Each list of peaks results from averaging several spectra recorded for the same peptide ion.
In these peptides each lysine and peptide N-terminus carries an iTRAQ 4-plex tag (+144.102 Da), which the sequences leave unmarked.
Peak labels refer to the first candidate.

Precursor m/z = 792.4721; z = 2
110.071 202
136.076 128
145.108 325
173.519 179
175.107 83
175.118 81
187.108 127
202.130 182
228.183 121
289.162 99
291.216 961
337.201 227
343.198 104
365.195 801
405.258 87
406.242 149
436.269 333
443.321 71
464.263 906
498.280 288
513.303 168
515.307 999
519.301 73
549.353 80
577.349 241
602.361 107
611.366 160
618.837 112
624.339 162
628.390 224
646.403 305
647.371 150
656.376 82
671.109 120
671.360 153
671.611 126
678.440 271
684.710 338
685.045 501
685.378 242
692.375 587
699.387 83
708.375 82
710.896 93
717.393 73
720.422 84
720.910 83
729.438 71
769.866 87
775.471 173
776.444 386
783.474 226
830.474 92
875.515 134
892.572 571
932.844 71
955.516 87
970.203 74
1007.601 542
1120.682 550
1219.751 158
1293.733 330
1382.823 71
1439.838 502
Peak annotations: 291.216 (y1) | 464.263 (b3) | 365.195 (b2) | 692.375 (b5) | 892.572 (y5) | 1120.682 (y7) | 1007.601 (y6) | 436.269 (a3) | 1293.733 (b9) | 145.108 (whole tag) | 678.440 (y3) | 577.349 (b4) | 337.201 (a2) | 783.474 (precursor-H2O++) | 202.130 (b1) | 1219.751 (y8) | 647.371 (b9++) | 406.242 (y2) | 136.076 (imm Y) | 602.361 (int(DTLK)) | 549.353 (a4) | 1382.823 (y9)
Ranked matches:
1. GYVLDTLKDK: very strong, 99%
Theoretical neutral mass: 1582.9296 Da
Matched intensity: 52%
Backbone bonds with an ion: 8 of 9
Residues the ladder does not order: T6-L7

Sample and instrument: Taxonomy: Plasmodium falciparum. Fragmentation: HCD.